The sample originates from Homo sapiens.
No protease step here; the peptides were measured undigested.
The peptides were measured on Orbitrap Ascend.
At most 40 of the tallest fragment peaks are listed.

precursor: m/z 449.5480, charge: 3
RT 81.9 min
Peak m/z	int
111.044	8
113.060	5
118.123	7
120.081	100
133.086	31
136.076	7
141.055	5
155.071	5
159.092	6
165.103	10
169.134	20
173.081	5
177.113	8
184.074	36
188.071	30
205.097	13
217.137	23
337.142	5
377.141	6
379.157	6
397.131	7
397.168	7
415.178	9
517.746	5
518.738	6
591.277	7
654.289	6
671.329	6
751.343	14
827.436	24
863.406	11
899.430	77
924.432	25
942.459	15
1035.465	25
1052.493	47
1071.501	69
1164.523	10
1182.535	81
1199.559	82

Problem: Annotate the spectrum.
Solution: 671.33 [y4]; 827.44 [y5 +R]; 942.46 [y6 +D]; 1071.50 [y7 +E]; 1199.56 [y8 +Q]; 591.28 [b8^2+]; 1182.54 [y8-NH3]; 1164.52 [b8-NH3]; 120.08 [immonium F]; 136.08 [immonium Y]; 159.09 [immonium W]

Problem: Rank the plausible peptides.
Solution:
#1 FQEDRYWRF - 0.99